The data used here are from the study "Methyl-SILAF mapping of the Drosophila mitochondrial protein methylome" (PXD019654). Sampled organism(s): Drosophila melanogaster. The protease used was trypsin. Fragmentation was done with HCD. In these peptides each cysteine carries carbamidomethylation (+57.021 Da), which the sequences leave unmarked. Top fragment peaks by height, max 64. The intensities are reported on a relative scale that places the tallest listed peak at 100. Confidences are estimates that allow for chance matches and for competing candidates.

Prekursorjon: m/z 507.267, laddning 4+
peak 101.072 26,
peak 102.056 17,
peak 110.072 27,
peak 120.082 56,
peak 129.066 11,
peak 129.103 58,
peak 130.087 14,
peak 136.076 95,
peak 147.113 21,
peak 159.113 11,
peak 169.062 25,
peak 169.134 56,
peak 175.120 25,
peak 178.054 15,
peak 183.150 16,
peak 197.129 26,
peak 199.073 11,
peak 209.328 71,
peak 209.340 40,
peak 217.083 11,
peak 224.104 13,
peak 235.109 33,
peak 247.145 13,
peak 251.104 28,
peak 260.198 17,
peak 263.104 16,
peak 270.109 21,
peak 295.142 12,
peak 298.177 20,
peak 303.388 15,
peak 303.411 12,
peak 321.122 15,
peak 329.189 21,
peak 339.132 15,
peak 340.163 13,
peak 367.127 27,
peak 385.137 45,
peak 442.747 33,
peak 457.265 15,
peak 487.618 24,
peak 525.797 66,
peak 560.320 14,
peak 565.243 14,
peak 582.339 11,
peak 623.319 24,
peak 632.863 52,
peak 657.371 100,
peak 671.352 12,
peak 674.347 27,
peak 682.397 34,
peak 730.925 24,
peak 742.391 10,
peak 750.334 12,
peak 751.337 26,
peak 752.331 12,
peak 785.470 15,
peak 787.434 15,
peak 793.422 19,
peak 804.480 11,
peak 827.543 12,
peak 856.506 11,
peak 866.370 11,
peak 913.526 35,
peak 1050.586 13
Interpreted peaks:
175.120 y1 +R
560.320 y5
657.371 y6 +P
329.189 y6^2+
785.470 y7 +K
856.506 y8 +A
913.526 y9 +G
457.265 y9^2+
1050.586 y10 +H
525.797 y10^2+
582.339 y11^2+ +I
632.863 y12^2+ +T
682.397 y13^2+ +V
730.925 y14^2+ +P
487.618 y14^3+
169.062 b2-H2O
270.109 b3-H2O
385.137 b4-H2O
102.056 a1
129.066 internal-GA
169.134 internal-PV-CO
197.129 internal-PV
199.073 internal-TD-H2O
217.083 internal-TD
298.177 internal-PVT
101.072 immonium Q
110.072 immonium H
136.076 immonium Y
Plausible peptides:
1) EGTDYPVTIHGAKPGQTVR (very strong)
Elemental formula: C88H140N26O29 | Calculated monoisotopic mass: 2025.0280 Da | Intensity explained: 52% | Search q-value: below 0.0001 | Protein match: L-2-hydroxyglutarate dehydrogenase, mitochondrial (L2HGDH, Q9VJ28) | Location: 221-239 | Observed mass: 2025.039 Da | Stretches of unproven order: E1-Y5, G15-V18